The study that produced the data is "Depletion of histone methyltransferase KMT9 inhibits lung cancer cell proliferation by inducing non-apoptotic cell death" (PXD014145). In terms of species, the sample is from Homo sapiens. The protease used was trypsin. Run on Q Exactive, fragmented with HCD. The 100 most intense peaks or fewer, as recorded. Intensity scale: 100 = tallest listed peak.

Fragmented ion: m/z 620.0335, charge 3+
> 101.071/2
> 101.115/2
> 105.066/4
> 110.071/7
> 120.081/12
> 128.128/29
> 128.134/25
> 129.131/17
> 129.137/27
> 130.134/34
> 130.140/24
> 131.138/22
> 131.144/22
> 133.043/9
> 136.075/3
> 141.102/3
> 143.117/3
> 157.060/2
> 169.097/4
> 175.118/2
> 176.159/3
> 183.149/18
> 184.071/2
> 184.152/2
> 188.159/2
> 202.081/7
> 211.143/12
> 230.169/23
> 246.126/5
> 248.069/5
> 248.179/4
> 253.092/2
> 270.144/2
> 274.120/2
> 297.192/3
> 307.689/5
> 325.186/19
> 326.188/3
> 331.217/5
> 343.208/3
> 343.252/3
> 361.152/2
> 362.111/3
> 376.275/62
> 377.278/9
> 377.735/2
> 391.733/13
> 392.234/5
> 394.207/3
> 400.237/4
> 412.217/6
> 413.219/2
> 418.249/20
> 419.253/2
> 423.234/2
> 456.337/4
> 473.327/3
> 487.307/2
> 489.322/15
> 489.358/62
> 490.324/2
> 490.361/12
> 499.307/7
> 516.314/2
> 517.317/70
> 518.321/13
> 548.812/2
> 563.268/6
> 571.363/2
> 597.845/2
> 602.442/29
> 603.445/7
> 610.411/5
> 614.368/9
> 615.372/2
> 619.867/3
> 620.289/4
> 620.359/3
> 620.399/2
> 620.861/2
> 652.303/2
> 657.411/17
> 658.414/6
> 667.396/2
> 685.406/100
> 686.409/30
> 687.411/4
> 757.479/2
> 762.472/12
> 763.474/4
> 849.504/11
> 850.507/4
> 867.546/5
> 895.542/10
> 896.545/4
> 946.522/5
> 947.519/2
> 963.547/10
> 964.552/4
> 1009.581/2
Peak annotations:
mz,ion
128.128,tag reporter
128.134,tag reporter
129.131,tag reporter
129.137,tag reporter
130.134,tag reporter
130.140,tag reporter
131.138,tag reporter
131.144,tag reporter
133.043,imm. C(cam)
141.102,internal PA-28
169.097,internal PA
183.149,internal PL-28
184.071,internal NS-18
184.152,internal PL-28+i
202.081,internal NS
211.143,internal PL
230.169,tag ion
246.126,internal C(+57.02)L-28
248.069,internal SC(+57.02)
274.120,internal C(+57.02)L
325.186,internal PLN
326.188,internal PLN+i
331.217,b1
361.152,internal SC(+57.02)L
362.111,internal NSC(+57.02)
376.275,y1
377.278,y1+i
400.237,b2-18
412.217,internal PLNS
413.219,internal PLNS+i
418.249,b2
419.253,b2+i
489.322,a3
489.358,y2
490.324,a3+i
490.361,y2+i
499.307,b3-18
517.317,b3
518.321,b3+i
602.442,y3
603.445,y3+i
614.368,b4
615.372,b4+i
657.411,a5
658.414,a5+i
667.396,b5-18
685.406,b5
686.409,b5+i
687.411,b5+2i
762.472,y4
763.474,y4+i
849.504,y5
850.507,y5+i
867.546,a7
895.542,b7
896.545,b7+i
946.522,y6-17
947.519,y6-17+i
963.547,y6
964.552,y6+i
1009.581,b8
Call: (+229.16)-TSVPAPLNSC(+57.02)LLK(+229.16)
Assignment confidence: 0.99
Also possible: none found
Formula: C77[13C]8H146N18[15N]2O23S
Monoisotopic mass: 1857.0800 Da
Error: -0.7 ppm
Share of listed intensity explained: 87%
Cleavages seen: 11 of 12
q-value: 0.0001
Protein match: General transcription factor 3C polypeptide 4 (GTF3C4, Q9UKN8)
Precursor neutral mass: 1857.079 Da
Stretches of unproven order: P6-L7